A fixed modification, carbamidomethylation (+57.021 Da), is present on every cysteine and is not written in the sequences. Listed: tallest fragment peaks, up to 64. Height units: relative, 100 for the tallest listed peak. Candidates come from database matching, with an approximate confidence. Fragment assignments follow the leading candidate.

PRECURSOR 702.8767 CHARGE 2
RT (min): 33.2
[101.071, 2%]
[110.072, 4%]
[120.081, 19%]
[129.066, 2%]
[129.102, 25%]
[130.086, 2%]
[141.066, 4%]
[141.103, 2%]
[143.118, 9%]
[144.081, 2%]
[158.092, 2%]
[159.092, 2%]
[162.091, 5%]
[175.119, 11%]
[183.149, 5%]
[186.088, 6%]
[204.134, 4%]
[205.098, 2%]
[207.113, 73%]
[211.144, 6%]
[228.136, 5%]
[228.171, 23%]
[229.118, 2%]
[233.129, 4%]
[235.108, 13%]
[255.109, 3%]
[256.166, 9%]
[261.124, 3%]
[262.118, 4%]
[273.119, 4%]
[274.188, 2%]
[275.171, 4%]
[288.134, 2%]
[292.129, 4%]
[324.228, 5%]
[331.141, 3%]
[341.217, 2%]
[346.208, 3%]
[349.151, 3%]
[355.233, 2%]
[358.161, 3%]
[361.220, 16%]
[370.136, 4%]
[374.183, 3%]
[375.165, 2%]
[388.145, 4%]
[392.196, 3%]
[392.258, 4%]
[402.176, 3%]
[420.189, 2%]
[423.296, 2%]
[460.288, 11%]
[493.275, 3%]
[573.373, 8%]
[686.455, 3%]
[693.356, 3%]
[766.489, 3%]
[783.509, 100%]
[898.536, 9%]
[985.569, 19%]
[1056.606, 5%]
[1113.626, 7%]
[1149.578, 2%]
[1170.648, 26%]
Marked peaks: {"y1+": 175.119, "y2+": 274.188, "y3+": 361.220, "y4+": 460.288, "y5+": 573.373, "y6+": 686.455, "y7+": 783.509, "y7++": 392.258, "y8+": 898.536, "y9+": 985.569, "y10+": 1056.606, "y11+": 1113.626, "y12+": 1170.648, "b2+": 235.108, "b3+": 292.129, "b4+": 349.151, "b5+": 420.189, "y1-NH3+": 158.092, "y7-NH3+": 766.489, "b4-H2O+": 331.141, "b5-H2O+": 402.176, "a2+": 207.113, "a5+": 392.196, "int. GA-CO": 101.071, "int. GA": 129.066, "int. PL-CO": 183.149, "int. GGA": 186.088, "int. FG": 205.098, "int. PL": 211.144, "int. FGG": 262.118, "int. GGAS": 273.119, "int. PLL": 324.228, "int. PLLV": 423.296, "imm F": 120.081}
Likeliest peptide: SFGGASDPLLVSVR
Probability: 0.99
PTMs: none
Mass error: -1.4 ppm
Share of listed intensity explained: 73%
Observed mass: 1403.739 Da
Order taken from the database: S1-F2

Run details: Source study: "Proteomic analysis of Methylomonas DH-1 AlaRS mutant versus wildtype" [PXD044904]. In terms of species, the sample is from Methylomonas sp. Recorded for this sample: strain: DH-1; material: cells; medium: nitrate mineral salts medium with 20% methane. Digestion of the proteins employed trypsin. Instrument = Q Exactive Plus; fragmentation = HCD.